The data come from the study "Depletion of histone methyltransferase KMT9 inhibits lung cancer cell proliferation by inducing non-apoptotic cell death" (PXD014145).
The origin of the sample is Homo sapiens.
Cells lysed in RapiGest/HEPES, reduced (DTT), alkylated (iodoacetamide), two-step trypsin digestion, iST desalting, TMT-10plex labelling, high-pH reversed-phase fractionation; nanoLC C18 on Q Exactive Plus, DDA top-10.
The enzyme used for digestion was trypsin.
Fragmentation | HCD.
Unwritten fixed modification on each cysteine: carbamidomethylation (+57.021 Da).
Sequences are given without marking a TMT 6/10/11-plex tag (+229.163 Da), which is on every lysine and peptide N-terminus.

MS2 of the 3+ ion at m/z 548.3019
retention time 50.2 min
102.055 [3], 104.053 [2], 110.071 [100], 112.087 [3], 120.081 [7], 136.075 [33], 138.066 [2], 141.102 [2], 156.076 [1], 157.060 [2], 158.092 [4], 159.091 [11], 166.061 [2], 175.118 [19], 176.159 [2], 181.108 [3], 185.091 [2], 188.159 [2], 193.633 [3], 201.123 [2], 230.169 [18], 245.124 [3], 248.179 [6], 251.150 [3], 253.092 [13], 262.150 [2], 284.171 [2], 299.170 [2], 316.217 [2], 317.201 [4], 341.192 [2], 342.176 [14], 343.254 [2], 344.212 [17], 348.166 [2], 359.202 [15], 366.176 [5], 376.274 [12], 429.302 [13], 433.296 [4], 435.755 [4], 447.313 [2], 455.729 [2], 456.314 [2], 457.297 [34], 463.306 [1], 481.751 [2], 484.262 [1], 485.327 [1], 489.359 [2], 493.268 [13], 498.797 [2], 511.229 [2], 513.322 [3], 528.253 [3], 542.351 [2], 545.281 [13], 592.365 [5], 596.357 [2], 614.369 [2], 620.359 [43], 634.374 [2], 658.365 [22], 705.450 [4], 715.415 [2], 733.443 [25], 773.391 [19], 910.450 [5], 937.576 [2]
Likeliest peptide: NIYLHDIWPSR (0.99)
PTMs: only the fixed ones
Chemical formula: C74[13C]4H116N19[15N]O19
Calculated mass: 1641.8830 Da
Error: +0.5 ppm
Explained intensity: 84%
Backbone bonds with an ion: 10 of 10
Protein match: Iron-responsive element-binding protein 2 (IREB2, P48200)
Protein positions: 658-668
Measured neutral mass: 1641.884 Da
Ions assigned: imm H 110.071, imm R-NH3 112.087, imm Y 136.075, y1-NH3 158.092, imm W 159.091, y1 175.118, internal PS 185.091, whole tag 230.169, y2-NH3 245.124, internal LH 251.150, internal HD 253.092, y2 262.150, a1 316.217, y3-H2O 341.192, y3-NH3 342.176, b1 344.212, y3 359.202, internal LHD 366.176, a2 429.302, b5²⁺ 435.755, y7²⁺ 455.729, b2 457.297, b6-H2O²⁺ 484.262, b6²⁺ 493.268, y4-NH3 528.253, y4 545.281, a3 592.365, b3 620.359, y5 658.365, a4 705.450, b4 733.443, y6 773.391, y7 910.450